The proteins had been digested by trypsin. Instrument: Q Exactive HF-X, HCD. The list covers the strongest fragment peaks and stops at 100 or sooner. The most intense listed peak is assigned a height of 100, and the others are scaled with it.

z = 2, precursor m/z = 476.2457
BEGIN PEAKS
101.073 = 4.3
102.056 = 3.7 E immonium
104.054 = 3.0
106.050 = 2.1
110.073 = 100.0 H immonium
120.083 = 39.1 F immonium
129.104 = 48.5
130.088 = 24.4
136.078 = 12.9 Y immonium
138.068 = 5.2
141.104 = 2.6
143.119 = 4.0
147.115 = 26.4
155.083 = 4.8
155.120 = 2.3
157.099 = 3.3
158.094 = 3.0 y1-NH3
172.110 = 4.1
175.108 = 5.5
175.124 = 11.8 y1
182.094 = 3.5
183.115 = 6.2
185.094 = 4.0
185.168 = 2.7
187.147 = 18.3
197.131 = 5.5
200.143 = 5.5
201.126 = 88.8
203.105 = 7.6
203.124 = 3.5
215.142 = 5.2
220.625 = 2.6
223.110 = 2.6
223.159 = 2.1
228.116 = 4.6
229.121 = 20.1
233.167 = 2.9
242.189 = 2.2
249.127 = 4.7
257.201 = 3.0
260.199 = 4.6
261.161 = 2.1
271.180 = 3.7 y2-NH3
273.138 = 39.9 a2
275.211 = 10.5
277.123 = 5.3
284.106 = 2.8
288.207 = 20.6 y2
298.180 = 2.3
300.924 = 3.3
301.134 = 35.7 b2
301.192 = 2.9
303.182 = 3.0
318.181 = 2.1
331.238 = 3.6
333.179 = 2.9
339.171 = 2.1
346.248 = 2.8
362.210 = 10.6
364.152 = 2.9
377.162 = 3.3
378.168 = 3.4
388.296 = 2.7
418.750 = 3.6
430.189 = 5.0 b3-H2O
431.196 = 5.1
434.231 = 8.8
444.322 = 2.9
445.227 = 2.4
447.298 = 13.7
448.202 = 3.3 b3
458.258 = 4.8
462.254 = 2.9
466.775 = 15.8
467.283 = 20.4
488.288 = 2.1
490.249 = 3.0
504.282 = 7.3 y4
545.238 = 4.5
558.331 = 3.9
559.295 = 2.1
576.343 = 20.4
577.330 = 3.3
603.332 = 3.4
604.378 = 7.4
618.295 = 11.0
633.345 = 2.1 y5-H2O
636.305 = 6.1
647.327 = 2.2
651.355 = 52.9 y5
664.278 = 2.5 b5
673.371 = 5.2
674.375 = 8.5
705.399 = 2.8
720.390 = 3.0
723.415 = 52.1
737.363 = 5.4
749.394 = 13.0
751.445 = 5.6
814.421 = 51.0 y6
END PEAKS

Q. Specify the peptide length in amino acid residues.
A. 7 residues.

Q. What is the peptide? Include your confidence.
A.
* HYFSELR - 0.95
Probably co-isolated: DLFETAKK, charge 2, m/z 476.27; its peaks: y1 147.115 | b2 229.121 | y2 275.211 | y3 346.248 | y4 447.298 | y5 576.343 | y6 723.415